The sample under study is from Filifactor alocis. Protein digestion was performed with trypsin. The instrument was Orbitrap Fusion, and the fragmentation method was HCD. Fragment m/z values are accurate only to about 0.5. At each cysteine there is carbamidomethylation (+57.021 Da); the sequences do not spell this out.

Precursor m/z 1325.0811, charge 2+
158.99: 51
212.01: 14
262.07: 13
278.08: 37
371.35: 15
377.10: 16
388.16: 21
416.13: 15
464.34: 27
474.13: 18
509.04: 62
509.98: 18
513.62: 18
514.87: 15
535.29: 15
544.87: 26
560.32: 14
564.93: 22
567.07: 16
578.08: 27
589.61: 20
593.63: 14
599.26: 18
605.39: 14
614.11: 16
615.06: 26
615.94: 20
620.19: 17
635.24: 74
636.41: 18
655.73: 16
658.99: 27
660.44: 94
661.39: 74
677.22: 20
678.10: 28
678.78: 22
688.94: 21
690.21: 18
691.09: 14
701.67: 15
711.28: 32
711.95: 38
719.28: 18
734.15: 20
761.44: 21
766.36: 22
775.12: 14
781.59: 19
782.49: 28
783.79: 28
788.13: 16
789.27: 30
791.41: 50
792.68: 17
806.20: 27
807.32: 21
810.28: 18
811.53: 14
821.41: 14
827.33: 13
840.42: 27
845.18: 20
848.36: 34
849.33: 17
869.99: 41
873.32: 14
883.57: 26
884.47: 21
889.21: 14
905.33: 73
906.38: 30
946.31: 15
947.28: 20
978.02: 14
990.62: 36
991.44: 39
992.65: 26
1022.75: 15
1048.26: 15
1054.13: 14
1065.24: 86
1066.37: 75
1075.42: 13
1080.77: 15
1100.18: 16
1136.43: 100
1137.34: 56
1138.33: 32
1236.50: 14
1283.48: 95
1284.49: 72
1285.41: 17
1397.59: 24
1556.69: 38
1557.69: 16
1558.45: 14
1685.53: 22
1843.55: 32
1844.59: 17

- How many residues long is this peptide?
  Residues: 25.

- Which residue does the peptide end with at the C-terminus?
  Lysine [K].

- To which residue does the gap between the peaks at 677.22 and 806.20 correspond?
  A difference of 128.98 is observed; it matches glutamate (E), residue mass 129.04.

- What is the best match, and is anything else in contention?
  ASAWFNEGTECIFACGGGVGNSVMK
Confidence in the match: high, 99%

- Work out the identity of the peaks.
  * 278.08 = y2 +MK
* 377.10 = y3 +V
* 578.08 = y5 +NS
* 635.24 = y6 +G
* 791.41 = y8 +GV
* 848.36 = y9 +G
* 905.33 = y10 +G
* 1136.43 = y12 +AC
* 1283.48 = y13 +F
* 1556.69 = y15 +CI
* 1685.53 = y16 +E
* 1843.55 = y18 +GT
* 416.13 = b4
* 677.22 = b6 +FN
* 806.20 = b7 +E
* 212.01 = b3-H2O
* 789.27 = b7-NH3
* 845.18 = b8-H2O
* 946.31 = b9-H2O
* 947.28 = b9-NH3
* 1075.42 = b10-H2O
* 388.16 = a4
* 636.41 = y6 13C
* 849.33 = y9 13C
* 906.38 = y10 13C
* 1137.34 = y12 13C
* 1284.49 = y13 13C
* 1557.69 = y15 13C
* 1844.59 = y18 13C

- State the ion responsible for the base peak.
  You are looking at y12 at m/z 1136.43, which corresponds to the last 12 residues (ACGGGVGNSVMK), charge 1+.